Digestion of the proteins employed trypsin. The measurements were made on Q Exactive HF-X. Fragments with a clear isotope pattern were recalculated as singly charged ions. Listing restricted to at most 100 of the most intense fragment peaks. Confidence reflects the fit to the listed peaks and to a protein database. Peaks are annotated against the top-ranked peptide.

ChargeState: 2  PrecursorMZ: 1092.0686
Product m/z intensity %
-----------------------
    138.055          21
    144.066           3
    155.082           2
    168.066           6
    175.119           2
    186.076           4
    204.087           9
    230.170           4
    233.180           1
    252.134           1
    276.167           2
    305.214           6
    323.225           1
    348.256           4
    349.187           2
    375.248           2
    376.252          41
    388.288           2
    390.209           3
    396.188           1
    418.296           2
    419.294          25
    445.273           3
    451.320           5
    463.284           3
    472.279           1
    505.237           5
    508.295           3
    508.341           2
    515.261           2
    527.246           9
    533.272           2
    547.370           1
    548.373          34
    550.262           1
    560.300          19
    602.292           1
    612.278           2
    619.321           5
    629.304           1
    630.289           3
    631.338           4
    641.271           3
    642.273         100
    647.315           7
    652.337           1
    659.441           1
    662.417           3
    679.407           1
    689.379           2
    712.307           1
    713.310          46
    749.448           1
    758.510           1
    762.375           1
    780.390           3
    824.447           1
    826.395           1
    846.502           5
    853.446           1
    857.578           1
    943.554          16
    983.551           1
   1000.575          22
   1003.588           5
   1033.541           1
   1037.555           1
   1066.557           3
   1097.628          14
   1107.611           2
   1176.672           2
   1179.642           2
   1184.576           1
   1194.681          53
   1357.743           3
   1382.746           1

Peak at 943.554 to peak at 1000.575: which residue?
Observed 57.021, residue mass 57.021, matched to glycine (G).

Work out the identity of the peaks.
451.32  y1
548.37  y2
662.42  y3
749.45  y4
846.50  y5
943.55  y6
1000.58  y7
1097.63  y8
1194.68  y9
1357.74  y10
376.25  b1
527.25  b2
642.27  b3
713.31  b4
826.40  b5
983.55  y7-NH3
1176.67  y9-H2O
348.26  a1
155.08  int. PG
252.13  int. PPG
349.19  int. PPGP
396.19  int. PPSN
533.27  int. PPGPPS
550.26  int. PGPPSN
305.21  cleaved tag

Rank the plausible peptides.
(+304.21)-AC(+47.98)DALYPPGPPSNPK(+304.21), fairly confident

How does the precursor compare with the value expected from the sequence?
Calc. m/z 1092.0686, error 0.0 ppm.

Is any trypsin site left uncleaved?
No, none.

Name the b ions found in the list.
b1, b2, b3, b4 and b5.

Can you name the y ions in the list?
y1, y2, y3, y4, y5, y6, y7, y8, y9 and y10.